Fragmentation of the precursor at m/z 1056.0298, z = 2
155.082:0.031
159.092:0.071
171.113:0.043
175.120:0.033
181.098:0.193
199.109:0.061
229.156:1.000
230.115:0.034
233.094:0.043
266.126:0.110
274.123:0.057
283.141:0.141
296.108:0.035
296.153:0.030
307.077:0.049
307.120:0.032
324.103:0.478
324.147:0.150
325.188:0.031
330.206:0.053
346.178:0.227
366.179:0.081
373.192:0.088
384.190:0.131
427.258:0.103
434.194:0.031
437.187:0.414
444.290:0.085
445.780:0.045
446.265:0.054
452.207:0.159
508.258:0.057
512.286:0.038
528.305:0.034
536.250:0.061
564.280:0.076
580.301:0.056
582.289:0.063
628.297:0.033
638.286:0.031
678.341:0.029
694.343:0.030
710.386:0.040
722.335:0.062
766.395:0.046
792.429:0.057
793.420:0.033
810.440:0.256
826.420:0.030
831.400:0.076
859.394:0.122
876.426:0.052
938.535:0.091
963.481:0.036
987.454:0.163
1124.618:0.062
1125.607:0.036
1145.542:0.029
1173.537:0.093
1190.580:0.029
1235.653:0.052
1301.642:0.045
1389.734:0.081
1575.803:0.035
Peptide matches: {"YC(+57.02)LVWHQWKPGQTPTPL": "firm"}
Mass error: -0.4 ppm | Share of listed intensity explained: 81% | Precursor neutral mass: 2110.045 Da | Specificity: one end was not made by the enzyme | Order not fixed by the main ion series: Y1-C2, P10-Q12, P16-L17
Identified fragments: int PG 155.082, W immonium 159.092, int TP-CO 171.113, int TP-H2O 181.098, int TP 199.109, y2 229.156, int QT 230.115, int HQ 266.126, int C(+57.02)L 274.123, int PGQ 283.141, a2 296.108, int WH-CO 296.153, b2 324.103, int WH 324.147, y3 330.206, int C(+57.02)LV 373.192, int PGQT 384.190, y4 427.258, b3 437.187, int WHQ 452.207, a4 508.258, y5 528.305, b4 536.250, int HQWK 580.301, int PGQTPT 582.289, int WHQW 638.286, a5 694.343, b5 722.335, y8-H2O 792.429, y8-NH3 793.420, y8 810.440, a6 831.400, b6 859.394, y9 938.535, b7 987.454, y10 1124.618, a8 1145.542, b8 1173.537, y11-NH3 1235.653, b9 1301.642, y12 1389.734, y13 1575.803

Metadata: Cleavage enzyme: trypsin. MS instrument: Q Exactive | fragmentation: HCD.